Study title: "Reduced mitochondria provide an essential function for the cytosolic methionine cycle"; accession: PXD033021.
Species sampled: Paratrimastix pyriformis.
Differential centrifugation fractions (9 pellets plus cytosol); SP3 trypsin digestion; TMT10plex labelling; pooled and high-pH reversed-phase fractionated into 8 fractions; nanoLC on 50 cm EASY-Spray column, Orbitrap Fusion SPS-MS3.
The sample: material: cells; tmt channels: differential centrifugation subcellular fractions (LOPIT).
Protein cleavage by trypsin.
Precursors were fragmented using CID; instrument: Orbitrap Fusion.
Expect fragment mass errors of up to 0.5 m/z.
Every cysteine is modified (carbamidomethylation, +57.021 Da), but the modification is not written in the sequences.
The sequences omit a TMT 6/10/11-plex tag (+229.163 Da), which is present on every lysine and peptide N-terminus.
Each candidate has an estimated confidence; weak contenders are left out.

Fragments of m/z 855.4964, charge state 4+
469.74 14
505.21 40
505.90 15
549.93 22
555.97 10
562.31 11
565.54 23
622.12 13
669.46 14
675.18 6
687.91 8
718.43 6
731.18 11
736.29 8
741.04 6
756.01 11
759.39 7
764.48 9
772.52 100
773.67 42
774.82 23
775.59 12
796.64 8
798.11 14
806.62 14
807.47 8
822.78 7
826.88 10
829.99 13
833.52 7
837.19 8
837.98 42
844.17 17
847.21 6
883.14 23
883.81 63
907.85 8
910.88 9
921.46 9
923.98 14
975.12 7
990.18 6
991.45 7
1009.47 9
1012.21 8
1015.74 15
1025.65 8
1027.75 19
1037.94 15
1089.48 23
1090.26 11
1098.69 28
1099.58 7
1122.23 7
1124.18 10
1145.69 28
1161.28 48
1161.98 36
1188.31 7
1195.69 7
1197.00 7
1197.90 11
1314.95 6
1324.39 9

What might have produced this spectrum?
- ALAALAESAAPYGIESFDAVLKPLWK, 99%

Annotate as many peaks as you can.
562.31 = y2; 772.52 = y4; 565.54 = y5 2+; 622.12 = y6 2+; 837.98 = y10 2+; 687.91 = y14 3+; 1161.28 = y16 2+; 1197.00 = y17 2+; 669.46 = b5; 1027.75 = b9; 1098.69 = b10; 1195.69 = b11; 1089.48 = b20 2+; 1145.69 = b21 2+; 1324.39 = b22 2+; 773.67 = y4 13C; 1099.58 = b10 13C

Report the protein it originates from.
Splicing factor 3B subunit 1 (PAPYR_8984, A0ABQ8UEZ7), residues 248 to 273.

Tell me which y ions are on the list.
y2, y4, y5, y6, y10, y14, y16 and y17.

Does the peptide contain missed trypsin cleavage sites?
The peptide contains none.

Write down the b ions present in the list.
b5, b9, b10, b11, b20, b21 and b22.